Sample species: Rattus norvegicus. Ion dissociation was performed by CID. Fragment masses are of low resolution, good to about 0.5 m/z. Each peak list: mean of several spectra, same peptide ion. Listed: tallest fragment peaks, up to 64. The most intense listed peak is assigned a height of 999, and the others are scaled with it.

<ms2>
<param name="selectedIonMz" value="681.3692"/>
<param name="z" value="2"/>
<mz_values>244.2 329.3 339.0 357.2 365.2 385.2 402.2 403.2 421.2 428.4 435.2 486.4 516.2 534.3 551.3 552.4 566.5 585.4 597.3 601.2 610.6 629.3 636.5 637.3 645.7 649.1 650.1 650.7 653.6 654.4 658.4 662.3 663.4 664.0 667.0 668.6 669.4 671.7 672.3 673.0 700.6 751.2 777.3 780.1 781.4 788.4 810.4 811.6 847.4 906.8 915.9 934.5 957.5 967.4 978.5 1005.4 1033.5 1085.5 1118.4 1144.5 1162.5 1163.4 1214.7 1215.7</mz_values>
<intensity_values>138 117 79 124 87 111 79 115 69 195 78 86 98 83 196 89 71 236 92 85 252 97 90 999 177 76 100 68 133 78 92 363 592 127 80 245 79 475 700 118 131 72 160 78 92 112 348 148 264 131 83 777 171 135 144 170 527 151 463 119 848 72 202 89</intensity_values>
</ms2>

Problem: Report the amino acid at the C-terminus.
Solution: K = lysine.

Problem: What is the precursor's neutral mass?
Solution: (m/z − 1.00728) × 2 = 1360.724 Da.

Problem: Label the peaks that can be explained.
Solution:
244.2 → y2
357.2 → y3
585.4 → y5
847.4 → y7
934.5 → y8
1033.5 → y9
1162.5 → y10
645.7 → y11^2
662.3 → b6
777.3 → b7
1005.4 → b9
1118.4 → b10
1144.5 → y10-H2O
672.3 → precursor-H2O^2
1163.4 → y10 M+1

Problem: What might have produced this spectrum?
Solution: AKEVSFDVELPK
Posterior probability: 99%

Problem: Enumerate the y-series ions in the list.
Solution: y2, y3, y5, y7, y8, y9, y10 and y11.

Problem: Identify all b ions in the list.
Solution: b6, b7, b9 and b10.

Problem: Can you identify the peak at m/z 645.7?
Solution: mz=645.7; ion=y11^2; description=the last 11 residues (KEVSFDVELPK), charge 2+